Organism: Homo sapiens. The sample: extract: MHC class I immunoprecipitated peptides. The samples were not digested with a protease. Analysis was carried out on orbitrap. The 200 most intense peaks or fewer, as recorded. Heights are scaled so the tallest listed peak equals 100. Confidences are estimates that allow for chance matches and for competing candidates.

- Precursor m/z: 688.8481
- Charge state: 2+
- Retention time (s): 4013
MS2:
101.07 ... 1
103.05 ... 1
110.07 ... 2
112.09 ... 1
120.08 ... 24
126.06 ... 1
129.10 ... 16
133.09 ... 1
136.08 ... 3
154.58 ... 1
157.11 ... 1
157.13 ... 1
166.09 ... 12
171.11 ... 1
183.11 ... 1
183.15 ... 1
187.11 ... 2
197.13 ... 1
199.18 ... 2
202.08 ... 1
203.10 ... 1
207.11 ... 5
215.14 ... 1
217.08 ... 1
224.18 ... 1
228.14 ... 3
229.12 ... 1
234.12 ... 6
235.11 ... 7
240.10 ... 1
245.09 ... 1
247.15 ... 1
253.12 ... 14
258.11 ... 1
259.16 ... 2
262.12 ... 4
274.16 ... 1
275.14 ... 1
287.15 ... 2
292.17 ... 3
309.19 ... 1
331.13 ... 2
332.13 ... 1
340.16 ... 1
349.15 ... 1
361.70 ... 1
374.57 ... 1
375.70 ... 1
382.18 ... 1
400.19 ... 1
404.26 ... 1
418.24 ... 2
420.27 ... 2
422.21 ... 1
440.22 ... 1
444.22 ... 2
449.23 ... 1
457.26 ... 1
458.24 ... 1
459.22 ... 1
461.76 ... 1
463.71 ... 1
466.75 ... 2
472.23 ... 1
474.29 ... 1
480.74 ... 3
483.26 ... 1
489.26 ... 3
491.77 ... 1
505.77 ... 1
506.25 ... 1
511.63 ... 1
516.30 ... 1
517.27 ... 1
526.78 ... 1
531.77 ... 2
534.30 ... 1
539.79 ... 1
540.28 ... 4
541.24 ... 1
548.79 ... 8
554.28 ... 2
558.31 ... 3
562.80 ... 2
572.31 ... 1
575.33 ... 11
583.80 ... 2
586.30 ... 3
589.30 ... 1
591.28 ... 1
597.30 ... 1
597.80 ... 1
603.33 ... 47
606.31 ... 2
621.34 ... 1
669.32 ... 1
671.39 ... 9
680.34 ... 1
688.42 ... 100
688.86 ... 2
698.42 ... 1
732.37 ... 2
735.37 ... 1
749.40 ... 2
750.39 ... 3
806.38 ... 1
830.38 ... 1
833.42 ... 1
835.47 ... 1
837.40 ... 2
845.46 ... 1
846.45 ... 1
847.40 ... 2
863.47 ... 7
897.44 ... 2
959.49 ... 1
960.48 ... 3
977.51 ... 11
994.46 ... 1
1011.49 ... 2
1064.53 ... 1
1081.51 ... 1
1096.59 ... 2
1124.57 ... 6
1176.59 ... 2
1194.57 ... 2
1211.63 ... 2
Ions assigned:
b5-H2O	603.33
imm(F)	120.08
y2	253.12
y1	166.09
b8	977.51
b7	863.47
y2-H2O	235.11
internal NF-CO	234.12
b9	1124.57
internal NF	262.12
b2	292.17
b8-NH3++	480.74
b6	750.39
b8-NH3	960.48
imm(Y)	136.08
internal IN	228.14
b8++	489.26
b9++	562.80
b9-NH3++	554.28
b10++	606.31
b6-H2O	732.37
b10-NH3	1194.57
a9	1096.59
b3	420.27
b4-H2O	516.30
internal NFS	349.15
b7-H2O	845.46
b8-H2O	959.49
prec-NH3++	680.34
b7-NH3	846.45
a7	835.47
b10-NH3++	597.80
b4	534.30
internal SE	217.08
y3-H2O	382.18
y3	400.19
b5	621.34
internal KNSE	459.22
b4-NH3	517.27
b2-NH3	275.14
internal NS	202.08
b2-H2O	274.16
b10-H2O++	597.30
b6++	375.70
Possible sequences:
1) KYKNSEINFSF 0.99
Chemical formula: C64H93N15O19
Backbone bonds with an ion: 9 of 10
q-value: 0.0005
Taxon: Homo sapiens
Precursor neutral mass: 1375.682 Da
Order not shown by the fragments: K1-Y2